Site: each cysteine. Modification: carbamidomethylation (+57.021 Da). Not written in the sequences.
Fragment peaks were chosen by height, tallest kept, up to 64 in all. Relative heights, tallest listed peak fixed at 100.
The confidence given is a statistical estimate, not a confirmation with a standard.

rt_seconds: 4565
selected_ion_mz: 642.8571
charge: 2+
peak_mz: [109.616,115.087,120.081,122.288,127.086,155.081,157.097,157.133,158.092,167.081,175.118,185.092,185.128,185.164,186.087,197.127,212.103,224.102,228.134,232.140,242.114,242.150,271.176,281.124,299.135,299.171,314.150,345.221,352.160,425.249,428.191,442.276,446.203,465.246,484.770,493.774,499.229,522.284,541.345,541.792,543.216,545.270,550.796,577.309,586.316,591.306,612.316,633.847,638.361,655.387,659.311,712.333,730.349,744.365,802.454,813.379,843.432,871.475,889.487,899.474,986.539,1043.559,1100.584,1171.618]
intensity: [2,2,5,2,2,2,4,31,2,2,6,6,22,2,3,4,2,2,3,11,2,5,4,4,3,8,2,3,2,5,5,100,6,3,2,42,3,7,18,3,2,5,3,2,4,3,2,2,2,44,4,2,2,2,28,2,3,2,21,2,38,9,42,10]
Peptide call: LAGGPSFNVPLGR
Posterior probability: 0.99
Alternatives: none in contention
Mods: none; Molecular formula: C58H93N17O16; Monoisotopic mass: 1283.6986 Da; Explained intensity: 92%; Protein match: Peroxidase (AXG93_1847s1520, A0A176VGG8); Location: 165-177; Taxon: Marchantia polymorpha
Marked peaks:
442.276 → y4
655.387 → y6
1100.584 → y11
493.774 → y9²⁺
986.539 → y9
157.133 → a2
802.454 → y7
185.128 → b2
889.487 → y8
541.345 → y5
232.140 → y2
1171.618 → y12
1043.559 → y10
299.171 → b4
522.284 → y10²⁺
446.203 → int(PSFN)
175.118 → y1
185.092 → int(PS)
242.150 → b3
120.081 → immonium F
425.249 → y4-NH3
545.270 → int(PSFNV)
586.316 → y12²⁺
271.176 → a4
157.097 → int(PS-CO)
197.127 → int(VP)
843.432 → b9
550.796 → y11²⁺
541.792 → y11-H2O²⁺
186.087 → int(AGG)
345.221 → y3
465.246 → b6-H2O
299.135 → int(GGPS)
155.081 → int(GP)
638.361 → y6-NH3
484.770 → y9-H2O²⁺
242.114 → int(GPS)
167.081 → int(PS-H2O)
871.475 → y8-H2O
224.102 → int(GPS-H2O)
633.847 → parent-H2O²⁺
127.086 → int(GP-CO)
577.309 → y12-H2O²⁺
744.365 → b8
212.103 → int(GGP)
612.316 → b7-H2O
158.092 → y1-NH3

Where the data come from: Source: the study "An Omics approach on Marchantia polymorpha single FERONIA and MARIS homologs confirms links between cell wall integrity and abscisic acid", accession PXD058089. Sample origin: Marchantia polymorpha. The sample: run type: fraction series; material: thallus with rhizoids; pooled conditions: Tak-1, Tak-2, Mpfer-1, Mpmri-1; extract: strong cation exchange fractionation; fraction: SCX fraction 7. Protein cleavage by trypsin. Spectra were acquired by HCD fragmentation; the instrument was Q Exactive Plus.